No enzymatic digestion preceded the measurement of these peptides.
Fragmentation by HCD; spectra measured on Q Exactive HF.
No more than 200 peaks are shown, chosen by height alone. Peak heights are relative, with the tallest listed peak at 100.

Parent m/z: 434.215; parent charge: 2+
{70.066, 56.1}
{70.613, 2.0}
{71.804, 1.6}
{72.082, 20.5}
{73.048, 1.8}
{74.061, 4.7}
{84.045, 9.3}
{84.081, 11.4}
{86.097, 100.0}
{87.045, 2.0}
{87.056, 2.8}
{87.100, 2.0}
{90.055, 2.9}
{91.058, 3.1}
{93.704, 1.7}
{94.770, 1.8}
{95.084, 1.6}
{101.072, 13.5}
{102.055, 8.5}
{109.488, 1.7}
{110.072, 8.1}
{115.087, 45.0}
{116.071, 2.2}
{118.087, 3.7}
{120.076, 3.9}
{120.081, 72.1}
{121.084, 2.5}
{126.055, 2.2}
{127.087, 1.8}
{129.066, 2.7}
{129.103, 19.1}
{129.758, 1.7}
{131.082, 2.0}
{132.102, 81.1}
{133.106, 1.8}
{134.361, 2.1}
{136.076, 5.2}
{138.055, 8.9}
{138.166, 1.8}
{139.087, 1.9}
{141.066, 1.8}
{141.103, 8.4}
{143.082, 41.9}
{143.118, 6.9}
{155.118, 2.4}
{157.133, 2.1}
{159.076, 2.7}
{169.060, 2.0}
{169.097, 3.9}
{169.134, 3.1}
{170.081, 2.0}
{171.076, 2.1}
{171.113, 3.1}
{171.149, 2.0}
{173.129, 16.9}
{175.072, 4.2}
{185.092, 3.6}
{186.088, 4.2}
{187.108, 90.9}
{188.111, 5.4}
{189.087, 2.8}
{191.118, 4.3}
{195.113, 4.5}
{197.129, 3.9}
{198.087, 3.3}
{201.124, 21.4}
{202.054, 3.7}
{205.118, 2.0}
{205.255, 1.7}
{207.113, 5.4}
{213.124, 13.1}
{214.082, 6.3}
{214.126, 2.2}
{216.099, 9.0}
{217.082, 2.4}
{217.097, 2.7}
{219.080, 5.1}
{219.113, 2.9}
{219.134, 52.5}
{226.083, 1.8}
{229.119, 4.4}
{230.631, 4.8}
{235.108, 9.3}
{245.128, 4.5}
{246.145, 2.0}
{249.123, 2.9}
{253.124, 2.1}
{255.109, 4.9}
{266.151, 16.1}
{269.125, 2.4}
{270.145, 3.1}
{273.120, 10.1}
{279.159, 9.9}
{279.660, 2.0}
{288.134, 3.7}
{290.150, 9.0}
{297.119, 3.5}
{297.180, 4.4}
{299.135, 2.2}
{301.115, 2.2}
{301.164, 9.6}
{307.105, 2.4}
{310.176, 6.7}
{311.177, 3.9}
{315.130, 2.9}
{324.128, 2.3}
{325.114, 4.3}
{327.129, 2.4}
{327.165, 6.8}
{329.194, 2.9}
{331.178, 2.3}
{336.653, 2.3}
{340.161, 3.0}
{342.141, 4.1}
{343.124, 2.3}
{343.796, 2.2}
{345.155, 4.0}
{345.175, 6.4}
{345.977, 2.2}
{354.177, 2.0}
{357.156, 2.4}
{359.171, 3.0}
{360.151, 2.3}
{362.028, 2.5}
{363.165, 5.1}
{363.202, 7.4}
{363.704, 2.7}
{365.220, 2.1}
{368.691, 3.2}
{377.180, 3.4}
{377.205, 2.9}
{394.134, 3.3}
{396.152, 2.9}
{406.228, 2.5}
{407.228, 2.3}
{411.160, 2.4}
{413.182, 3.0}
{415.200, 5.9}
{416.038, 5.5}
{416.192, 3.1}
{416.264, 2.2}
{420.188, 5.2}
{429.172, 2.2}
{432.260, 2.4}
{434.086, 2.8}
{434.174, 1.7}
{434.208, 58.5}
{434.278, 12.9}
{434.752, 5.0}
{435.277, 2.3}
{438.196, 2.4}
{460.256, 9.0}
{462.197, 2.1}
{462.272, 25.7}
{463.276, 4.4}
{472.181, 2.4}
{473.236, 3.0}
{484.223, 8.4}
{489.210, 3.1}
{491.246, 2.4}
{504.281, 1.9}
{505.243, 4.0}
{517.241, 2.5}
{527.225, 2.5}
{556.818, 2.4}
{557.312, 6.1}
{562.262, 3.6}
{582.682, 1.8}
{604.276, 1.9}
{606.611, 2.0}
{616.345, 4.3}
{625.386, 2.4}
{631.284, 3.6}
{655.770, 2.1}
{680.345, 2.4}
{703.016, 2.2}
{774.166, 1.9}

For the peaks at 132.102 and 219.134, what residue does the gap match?
The spacing of 87.032 matches serine (S), whose residue mass is 87.032.

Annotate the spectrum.
132.102 = y1+; 219.134 = y2+; 491.246 = y5+; 143.082 = b2+; 290.150 = b3+; 377.180 = b4+; 505.243 = b5+; 562.262 = b6+; 201.124 = y2-H2O+; 345.175 = y4-H2O+; 473.236 = y5-H2O+; 359.171 = b4-H2O+; 631.284 = b7-H2O+; 115.087 = a2+; 175.072 = int(SS); 186.088 = int(QG); 191.118 = int(AF-CO); 198.087 = int(SQ-H2O); 207.113 = int(FS-CO); 216.099 = int(SQ); 217.097 = int(FS-H2O); 219.113 = int(AF); 235.108 = int(FS); 255.109 = int(SQG-H2O); 273.120 = int(SQG); 345.155 = int(FSQ-H2O); 360.151 = int(SQGS); 363.165 = int(FSQ); 420.188 = int(FSQG); 434.208 = int(AFSQ); 84.045 = immonium Q-NH3; 86.097 = immonium L/I; 101.072 = immonium Q; 120.081 = immonium F; 87.100 = immonium L/I M+1; 121.084 = immonium F M+1; 133.106 = y1+ M+1

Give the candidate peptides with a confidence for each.
AAFSQGSSL
Estimated probability: 99%
Not ruled out: -

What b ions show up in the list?
b2, b3, b4, b5 and b6.

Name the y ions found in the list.
y1, y2 and y5.

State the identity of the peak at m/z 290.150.
mz=290.150; ion=b3+; description=the first 3 residues (AAF), charge 1+